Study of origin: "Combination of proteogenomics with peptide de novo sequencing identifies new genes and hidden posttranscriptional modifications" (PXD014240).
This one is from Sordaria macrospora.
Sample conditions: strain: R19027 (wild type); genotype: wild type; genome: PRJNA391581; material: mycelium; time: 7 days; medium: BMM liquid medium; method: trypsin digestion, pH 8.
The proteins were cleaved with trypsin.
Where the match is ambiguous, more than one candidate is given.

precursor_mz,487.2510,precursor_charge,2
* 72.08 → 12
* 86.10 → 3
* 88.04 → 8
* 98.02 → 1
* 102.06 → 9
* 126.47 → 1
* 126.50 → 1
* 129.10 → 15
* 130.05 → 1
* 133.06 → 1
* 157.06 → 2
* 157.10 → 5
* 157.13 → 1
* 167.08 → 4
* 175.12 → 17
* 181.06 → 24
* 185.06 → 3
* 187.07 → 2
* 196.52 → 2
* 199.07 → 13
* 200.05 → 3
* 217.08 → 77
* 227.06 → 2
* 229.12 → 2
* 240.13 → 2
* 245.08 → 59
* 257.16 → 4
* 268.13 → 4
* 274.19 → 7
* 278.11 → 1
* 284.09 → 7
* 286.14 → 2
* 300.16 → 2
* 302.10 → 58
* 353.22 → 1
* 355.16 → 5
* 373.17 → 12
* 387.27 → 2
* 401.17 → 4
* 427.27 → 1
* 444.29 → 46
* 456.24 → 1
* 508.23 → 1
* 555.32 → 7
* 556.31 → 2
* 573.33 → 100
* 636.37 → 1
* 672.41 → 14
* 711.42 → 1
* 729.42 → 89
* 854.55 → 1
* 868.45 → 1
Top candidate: DEGVEGLVR (firm, 99%)
Modifications: none
Error: -0.2 ppm
Matched intensity: 88%
Cleavages seen: 7 of 8
Source protein: NAD-dependent epimerase/dehydratase domain-containing protein (SMACR_09186, A0A8S8ZFX3)
Protein positions: 327-335
Species: Sordaria macrospora
Observed mass: 972.487 Da
Ions assigned:
* 72.08 → 12 [Imm-V]
* 86.10 → 3 [Imm-L/I]
* 88.04 → 8 [a_1]
* 98.02 → 1 [?]
* 102.06 → 9 [Imm-E]
* 126.47 → 1 [?]
* 126.50 → 1 [?]
* 129.10 → 15 [internal-GV-CO]
* 130.05 → 1 [?]
* 133.06 → 1 [?]
* 157.06 → 2 [?]
* 157.10 → 5 [internal-GV]
* 157.13 → 1 [?]
* 167.08 → 4 [?]
* 175.12 → 17 [y_1]
* 181.06 → 24 [?]
* 185.06 → 3 [?]
* 187.07 → 2 [internal-EG]
* 196.52 → 2 [?]
* 199.07 → 13 [?]
* 200.05 → 3 [?]
* 217.08 → 77 [a_2]
* 227.06 → 2 [b_2-H2O]
* 229.12 → 2 [internal-VE]
* 240.13 → 2 [?]
* 245.08 → 59 [b_2]
* 257.16 → 4 [y_2-NH3]
* 268.13 → 4 [internal-EGV-H2O]
* 274.19 → 7 [y_2]
* 278.11 → 1 [?]
* 284.09 → 7 [b_3-H2O]
* 286.14 → 2 [internal-EGV]
* 300.16 → 2 [internal-EGL]
* 302.10 → 58 [b_3]
* 353.22 → 1 [?]
* 355.16 → 5 [?]
* 373.17 → 12 [a_4]
* 387.27 → 2 [y_3]
* 401.17 → 4 [b_4]
* 427.27 → 1 [?]
* 444.29 → 46 [y_4]
* 456.24 → 1 [?]
* 508.23 → 1 [?]
* 555.32 → 7 [y_5-H2O]
* 556.31 → 2 [y_5-NH3]
* 573.33 → 100 [y_5]
* 636.37 → 1 [?]
* 672.41 → 14 [y_6]
* 711.42 → 1 [y_7-H2O]
* 729.42 → 89 [y_7]
* 854.55 → 1 [?]
* 868.45 → 1 [?]